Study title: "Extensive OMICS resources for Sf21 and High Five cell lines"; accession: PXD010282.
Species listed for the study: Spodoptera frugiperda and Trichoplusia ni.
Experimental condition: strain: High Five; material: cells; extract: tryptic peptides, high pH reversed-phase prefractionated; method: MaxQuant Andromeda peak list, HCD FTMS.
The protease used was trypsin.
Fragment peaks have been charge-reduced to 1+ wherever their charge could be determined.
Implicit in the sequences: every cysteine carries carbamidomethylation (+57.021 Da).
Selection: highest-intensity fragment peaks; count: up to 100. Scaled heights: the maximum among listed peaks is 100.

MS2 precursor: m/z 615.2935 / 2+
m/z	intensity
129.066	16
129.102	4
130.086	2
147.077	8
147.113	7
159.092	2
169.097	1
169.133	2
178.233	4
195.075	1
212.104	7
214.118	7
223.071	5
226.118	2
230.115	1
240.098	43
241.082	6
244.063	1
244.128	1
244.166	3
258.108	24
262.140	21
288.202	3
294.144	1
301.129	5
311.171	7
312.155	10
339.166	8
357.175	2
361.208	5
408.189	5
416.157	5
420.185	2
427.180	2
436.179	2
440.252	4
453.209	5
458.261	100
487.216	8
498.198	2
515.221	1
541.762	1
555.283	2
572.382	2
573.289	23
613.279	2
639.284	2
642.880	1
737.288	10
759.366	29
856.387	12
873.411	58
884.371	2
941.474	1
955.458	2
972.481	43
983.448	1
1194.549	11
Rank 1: EQVNWDPVDK
Match confidence: near certain, 99%
Modifications: none | Theoretical neutral mass: 1228.5724 Da | Precursor mass error: +0.0 ppm | Share of listed intensity explained: 80% | Cleavages seen: 8 of 9 | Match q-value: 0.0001 | Source protein: leucine--tRNA ligase (LOC113496341, A0A7E5VSN7) | Order not fixed by the main ion series: E1-Q2
Explained peaks:
ion	m/z
y(1)-H2O	129.102
y(1)-NH3	130.086
y(1)	147.113
imm W	159.092
internal-VN	214.118
a(2)	230.115
b(2)-H2O	240.098
b(2)-NH3	241.082
y(2)-H2O	244.128
b(2)	258.108
y(2)	262.140
internal-NW	301.129
internal-DPV	312.155
b(3)-H2O	339.166
b(3)	357.175
y(3)	361.208
internal-NWD	416.157
internal-DPVD	427.180
y(4)-H2O	440.252
b(4)-H2O	453.209
y(4)	458.261
internal-VNWD	515.221
y(9)-H2O²⁺	541.762
y(5)-H2O	555.283
y(5)	573.289
b(5)-H2O	639.284
y(6)	759.366
y(7)-NH3	856.387
y(7)	873.411
y(8)-NH3	955.458
y(8)	972.481